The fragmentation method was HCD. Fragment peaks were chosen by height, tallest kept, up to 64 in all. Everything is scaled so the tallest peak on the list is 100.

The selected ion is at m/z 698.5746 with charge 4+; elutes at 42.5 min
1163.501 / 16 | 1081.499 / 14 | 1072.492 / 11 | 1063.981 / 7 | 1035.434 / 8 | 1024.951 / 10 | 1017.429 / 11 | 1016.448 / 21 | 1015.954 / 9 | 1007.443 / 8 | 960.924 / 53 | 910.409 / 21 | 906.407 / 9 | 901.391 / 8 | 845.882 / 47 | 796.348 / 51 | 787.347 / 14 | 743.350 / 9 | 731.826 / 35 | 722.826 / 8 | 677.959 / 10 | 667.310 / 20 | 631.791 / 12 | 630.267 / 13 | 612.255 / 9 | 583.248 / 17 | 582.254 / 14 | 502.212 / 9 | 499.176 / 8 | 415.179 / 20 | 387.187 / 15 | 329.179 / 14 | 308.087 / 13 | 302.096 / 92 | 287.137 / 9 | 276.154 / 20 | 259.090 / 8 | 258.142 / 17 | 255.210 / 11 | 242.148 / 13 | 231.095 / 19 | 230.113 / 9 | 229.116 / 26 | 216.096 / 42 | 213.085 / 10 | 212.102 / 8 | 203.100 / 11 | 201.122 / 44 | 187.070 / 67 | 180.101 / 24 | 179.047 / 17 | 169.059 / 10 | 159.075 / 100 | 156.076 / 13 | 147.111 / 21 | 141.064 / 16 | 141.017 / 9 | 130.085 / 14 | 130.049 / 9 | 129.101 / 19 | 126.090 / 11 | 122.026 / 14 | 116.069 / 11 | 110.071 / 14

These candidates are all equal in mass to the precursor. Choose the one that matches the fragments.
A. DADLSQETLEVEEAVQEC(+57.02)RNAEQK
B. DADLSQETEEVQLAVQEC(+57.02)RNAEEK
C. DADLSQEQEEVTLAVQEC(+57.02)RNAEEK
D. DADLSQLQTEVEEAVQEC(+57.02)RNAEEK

Answer: D
The b and y ion matches total 7 for A, 15 for B, 15 for C and 22 for D.

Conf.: 99%
Interpreted peaks:
* 129.10 = y1-H2O
* 130.09 = y1-NH3
* 147.11 = y1
* 159.08 = a2
* 169.06 = b2-H2O
* 187.07 = b2
* 201.12 = int. LS
* 203.10 = y3(2+)
* 212.10 = int. QT-H2O
* 213.09 = int. TE-H2O
* 216.10 = int. SQ
* 229.12 = int. DL
* 230.11 = int. QT
* 231.10 = int. TE
* 242.15 = int. QL
* 258.14 = y2-H2O
* 259.09 = int. EE
* 276.15 = y2
* 302.10 = b3
* 329.18 = int. LSQ
* 387.19 = y3-H2O
* 415.18 = b4
* 502.21 = b5
* 582.25 = y9(2+)
* 612.26 = b6-H2O
* 630.27 = b6
* 631.79 = y10(2+)
* 667.31 = y11(2+)
* 722.83 = y12-H2O(2+)
* 731.83 = y12(2+)
* 743.35 = b7
* 787.35 = y13-H2O(2+)
* 796.35 = y13(2+)
* 845.88 = y14(2+)
* 901.39 = y15-H2O(2+)
* 906.41 = y7
* 910.41 = y15(2+)
* 960.92 = y16(2+)
* 1015.95 = y17-H2O(2+)
* 1016.45 = y17-NH3(2+)
* 1017.43 = y8-H2O
* 1024.95 = y17(2+)
* 1035.43 = y8
* 1072.49 = y18-H2O(2+)
* 1081.50 = y18(2+)
* 1163.50 = y9